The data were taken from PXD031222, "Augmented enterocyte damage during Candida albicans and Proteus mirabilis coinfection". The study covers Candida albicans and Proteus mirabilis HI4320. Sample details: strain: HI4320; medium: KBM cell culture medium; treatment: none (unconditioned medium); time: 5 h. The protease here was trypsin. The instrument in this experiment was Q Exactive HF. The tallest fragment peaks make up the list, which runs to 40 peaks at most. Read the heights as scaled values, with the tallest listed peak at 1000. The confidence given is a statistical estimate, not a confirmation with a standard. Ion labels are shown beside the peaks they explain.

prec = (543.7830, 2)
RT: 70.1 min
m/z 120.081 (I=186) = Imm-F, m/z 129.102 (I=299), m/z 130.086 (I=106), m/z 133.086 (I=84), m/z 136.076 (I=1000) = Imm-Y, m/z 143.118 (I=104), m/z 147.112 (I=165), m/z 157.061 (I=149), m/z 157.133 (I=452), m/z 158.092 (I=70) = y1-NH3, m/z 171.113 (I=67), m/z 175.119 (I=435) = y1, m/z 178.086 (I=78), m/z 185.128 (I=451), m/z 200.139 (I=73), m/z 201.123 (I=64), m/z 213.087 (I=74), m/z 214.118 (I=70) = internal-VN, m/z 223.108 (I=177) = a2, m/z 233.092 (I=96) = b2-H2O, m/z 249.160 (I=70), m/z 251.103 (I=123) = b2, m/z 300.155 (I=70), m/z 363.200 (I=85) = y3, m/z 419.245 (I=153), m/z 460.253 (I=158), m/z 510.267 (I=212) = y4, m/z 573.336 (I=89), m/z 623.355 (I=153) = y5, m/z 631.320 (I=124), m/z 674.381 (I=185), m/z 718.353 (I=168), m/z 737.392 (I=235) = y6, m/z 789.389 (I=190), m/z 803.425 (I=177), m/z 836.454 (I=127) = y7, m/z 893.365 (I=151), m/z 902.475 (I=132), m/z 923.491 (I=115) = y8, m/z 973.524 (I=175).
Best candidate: YSVNIFTSR
Confidence: high, 99%
Other contenders: none
Explained intensity: 43%; Protein match: site-specific DNA-methyltransferase (adenine-specific) (PMI2479, B4EWU6); Position in protein: 1113-1121; Protein's organism: Proteus mirabilis; Precursor neutral mass: 1085.551 Da
Probable second peptide in the scan: IALASPDMIR (2+, m/z 543.80): 185.13 b2, 419.25 y3, 631.32 y5, 718.35 y6, 789.39 y7, 902.48 y8